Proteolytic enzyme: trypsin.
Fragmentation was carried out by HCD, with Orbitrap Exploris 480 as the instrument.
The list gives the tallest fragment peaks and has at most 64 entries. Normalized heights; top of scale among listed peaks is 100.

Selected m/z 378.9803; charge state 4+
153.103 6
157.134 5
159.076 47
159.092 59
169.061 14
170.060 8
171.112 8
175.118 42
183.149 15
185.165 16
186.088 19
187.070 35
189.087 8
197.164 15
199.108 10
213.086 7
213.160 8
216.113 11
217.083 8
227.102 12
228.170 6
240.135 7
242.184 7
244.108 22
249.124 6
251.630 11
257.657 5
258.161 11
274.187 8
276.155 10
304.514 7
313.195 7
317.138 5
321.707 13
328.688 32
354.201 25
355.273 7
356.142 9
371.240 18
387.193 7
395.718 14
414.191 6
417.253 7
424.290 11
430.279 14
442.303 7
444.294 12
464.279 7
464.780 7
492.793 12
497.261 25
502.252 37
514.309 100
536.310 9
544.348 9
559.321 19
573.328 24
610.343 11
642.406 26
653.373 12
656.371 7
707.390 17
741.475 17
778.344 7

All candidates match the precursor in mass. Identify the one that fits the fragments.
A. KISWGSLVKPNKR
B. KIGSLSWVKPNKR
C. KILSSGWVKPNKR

Option C.

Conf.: confident
Ions assigned: immonium W = 159.092, y1 = 175.118, b2 = 242.184, y4(2+) = 257.657, y5-NH3(2+) = 313.195, y5(2+) = 321.707, b3 = 355.273, y6(2+) = 371.240, y3 = 417.253, b4-H2O = 424.290, b4 = 442.303, y7(2+) = 464.279, y7(2+) isotope = 464.780, y8(2+) = 492.793, y4 = 514.309, y9(2+) = 536.310, y5 = 642.406, y6 = 741.475